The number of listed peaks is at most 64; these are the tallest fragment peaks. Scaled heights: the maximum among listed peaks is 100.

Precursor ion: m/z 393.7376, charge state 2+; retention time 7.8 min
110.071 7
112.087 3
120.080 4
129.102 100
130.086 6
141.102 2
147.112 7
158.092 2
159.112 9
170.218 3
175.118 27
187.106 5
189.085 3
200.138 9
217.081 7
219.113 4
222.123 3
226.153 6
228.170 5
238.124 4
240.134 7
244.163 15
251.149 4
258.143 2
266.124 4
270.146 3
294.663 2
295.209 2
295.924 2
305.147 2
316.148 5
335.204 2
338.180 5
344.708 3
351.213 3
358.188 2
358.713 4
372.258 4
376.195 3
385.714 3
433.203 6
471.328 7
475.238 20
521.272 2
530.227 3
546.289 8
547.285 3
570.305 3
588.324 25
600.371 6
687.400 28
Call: VSEVKPK - very strong
Formula: C35H63N9O11
Monoisotopic mass: 785.4647 Da
Mass error: -5.2 ppm
Share of listed intensity explained: 49%
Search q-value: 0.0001
Protein match: DNA replication licensing factor MCM7 (MCM7, P33993)
Residues: 170-176
Precursor neutral mass: 785.461 Da
What each peak is: y1-H2O at 129.102; y1-NH3 at 130.086; y1 at 147.112; a2 at 159.112; b2 at 187.106; y2-H2O at 226.153; y2 at 244.163; b3 at 316.148; y3 at 372.258; y4 at 471.328; y5 at 600.371; y6 at 687.400

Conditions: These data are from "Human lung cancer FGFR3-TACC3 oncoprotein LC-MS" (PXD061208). Source organism: Homo sapiens. Recorded for this sample: strain: A549; material: cell lysate immunoprecipitate; extract: anti-FLAG immunoprecipitation. For digestion, trypsin was used. Run on Orbitrap Exploris 480, fragmented with HCD.